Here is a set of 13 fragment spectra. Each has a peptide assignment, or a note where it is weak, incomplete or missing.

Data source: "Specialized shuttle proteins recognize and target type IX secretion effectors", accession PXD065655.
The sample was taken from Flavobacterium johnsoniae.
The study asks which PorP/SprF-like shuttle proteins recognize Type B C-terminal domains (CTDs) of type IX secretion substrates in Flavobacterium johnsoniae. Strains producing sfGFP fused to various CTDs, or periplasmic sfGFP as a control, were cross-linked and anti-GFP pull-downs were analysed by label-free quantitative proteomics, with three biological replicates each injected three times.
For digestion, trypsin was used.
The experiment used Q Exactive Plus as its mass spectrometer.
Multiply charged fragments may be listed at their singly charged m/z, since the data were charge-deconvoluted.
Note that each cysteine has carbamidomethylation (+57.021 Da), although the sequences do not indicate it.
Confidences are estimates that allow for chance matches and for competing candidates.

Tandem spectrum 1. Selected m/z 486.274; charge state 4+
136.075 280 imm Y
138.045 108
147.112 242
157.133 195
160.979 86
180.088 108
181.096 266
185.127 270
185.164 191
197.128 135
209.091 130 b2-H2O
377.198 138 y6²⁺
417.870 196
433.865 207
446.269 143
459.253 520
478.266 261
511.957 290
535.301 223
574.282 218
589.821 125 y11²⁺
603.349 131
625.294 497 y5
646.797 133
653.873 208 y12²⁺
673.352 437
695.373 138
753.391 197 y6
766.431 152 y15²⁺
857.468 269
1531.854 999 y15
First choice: EPIAPGAKGVIGVKYATDR
Probability: 0.90
Modifications: none | From protein: DUF1573 domain-containing protein (SAMN05444388_101189, A0A1M5FZN7)

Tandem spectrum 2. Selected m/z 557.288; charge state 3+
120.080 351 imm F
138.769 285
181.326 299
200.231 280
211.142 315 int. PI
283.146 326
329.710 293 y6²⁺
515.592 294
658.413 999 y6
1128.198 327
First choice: FALM(ox)DDFGVPITSLK
Probability: 0.60

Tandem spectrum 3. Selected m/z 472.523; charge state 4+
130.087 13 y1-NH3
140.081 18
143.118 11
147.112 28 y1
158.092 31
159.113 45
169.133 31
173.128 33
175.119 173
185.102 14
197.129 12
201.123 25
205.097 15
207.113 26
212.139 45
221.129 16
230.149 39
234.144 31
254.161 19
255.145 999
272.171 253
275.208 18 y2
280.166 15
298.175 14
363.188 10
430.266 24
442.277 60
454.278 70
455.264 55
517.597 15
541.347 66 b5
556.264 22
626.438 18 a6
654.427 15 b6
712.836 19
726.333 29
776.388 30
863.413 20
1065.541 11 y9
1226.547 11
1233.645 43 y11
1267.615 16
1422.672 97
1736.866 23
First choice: RITIGLPASYEAKPDKK
Probability: 0.90
Modifications: none | From protein: Alpha/beta hydrolase (SAMN05444388_10819, A0A1M5R5F9)

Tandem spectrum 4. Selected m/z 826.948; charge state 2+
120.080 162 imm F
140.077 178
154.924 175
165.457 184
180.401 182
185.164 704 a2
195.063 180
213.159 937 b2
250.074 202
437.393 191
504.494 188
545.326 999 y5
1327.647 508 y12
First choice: LVITFYDNAAPTSLK
Probability: 0.60

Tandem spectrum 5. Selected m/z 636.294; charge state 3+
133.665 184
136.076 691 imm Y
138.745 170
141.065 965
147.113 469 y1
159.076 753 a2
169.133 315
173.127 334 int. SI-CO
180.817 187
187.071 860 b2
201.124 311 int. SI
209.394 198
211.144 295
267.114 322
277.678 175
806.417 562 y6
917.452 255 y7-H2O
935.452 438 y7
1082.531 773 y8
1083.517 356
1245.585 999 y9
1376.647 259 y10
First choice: ADSGSIMYFEFEHVFK
Probability: 0.90
Modifications: none

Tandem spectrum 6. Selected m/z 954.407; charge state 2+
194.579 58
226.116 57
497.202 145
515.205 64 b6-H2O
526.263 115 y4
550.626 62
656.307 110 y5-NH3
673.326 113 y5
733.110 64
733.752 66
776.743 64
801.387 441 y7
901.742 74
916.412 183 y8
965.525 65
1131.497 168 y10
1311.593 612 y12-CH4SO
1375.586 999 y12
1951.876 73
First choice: EGTGTSPM(ox)NTDGAFTSYR
Probability: 0.90
Modifications: oxidation on M8 | From protein: Uncharacterized protein (SAMN05444388_10328, A0A1M5KDT6)

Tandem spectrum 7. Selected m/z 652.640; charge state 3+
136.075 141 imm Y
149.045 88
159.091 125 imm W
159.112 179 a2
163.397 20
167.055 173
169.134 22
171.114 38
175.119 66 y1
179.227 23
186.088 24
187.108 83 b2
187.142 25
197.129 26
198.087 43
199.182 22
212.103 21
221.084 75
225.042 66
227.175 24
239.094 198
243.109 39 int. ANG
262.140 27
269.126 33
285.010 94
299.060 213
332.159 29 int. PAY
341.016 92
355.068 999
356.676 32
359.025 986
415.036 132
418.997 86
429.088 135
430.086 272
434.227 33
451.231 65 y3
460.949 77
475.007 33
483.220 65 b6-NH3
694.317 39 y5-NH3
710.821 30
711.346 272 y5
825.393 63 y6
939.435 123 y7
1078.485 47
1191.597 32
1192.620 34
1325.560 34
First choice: SVANGAPAYWNNPYFER
Probability: 0.90
Modifications: none | From protein: SusC-like TonB-dependent receptor (Fjoh_0403, A5FMY7)

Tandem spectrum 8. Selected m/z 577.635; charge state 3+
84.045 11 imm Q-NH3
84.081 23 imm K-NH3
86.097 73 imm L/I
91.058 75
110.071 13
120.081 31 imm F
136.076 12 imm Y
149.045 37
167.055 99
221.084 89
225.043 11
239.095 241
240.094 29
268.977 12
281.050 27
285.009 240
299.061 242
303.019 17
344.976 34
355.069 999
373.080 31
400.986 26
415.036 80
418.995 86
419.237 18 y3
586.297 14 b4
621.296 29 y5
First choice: KFYFPVSQISDFPR
Probability: 0.60

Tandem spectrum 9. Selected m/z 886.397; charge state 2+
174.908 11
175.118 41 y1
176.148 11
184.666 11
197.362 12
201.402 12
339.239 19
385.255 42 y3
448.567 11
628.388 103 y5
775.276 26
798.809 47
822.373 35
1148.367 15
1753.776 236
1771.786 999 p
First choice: EYFGSGGESDDSRPIR
Probability: 0.60

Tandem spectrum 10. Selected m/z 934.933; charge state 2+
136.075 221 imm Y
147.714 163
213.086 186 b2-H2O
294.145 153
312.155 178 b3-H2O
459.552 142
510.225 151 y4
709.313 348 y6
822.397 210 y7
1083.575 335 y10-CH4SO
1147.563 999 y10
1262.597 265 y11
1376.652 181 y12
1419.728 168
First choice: ETVYNDPVEIAQDM(ox)TK
Probability: 0.90
Modifications: oxidation on M14 | From protein: 5'-nucleotidase (SAMN05444388_104103, A0A1M6V6T4)

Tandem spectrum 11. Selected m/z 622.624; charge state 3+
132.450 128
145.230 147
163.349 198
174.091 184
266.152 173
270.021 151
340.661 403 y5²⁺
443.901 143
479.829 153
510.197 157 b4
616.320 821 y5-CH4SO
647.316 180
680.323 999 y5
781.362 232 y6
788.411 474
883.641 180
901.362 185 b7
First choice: FSQM(ox)YDLLATPNM(ox)FR
Probability: 0.90
Modifications: oxidation on M4 and oxidation on M13

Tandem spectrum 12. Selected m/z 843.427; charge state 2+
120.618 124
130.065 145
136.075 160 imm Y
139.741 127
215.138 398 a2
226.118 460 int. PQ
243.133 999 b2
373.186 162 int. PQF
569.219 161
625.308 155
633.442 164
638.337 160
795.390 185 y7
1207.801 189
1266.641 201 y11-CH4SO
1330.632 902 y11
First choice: IELPQFYTALSEM(ox)K
Probability: 0.60

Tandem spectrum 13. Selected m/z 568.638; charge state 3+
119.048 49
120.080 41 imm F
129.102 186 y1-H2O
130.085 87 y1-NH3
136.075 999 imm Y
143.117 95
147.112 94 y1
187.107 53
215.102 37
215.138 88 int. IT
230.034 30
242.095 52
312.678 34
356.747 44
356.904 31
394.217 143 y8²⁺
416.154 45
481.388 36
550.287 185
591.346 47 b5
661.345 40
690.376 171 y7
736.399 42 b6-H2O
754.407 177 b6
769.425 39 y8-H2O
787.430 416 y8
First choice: KFITTYYPSQSGALK
Probability: 0.90
Modifications: none | From protein: Uncharacterized protein (SAMN05444388_101867, A0A1M5HHU3)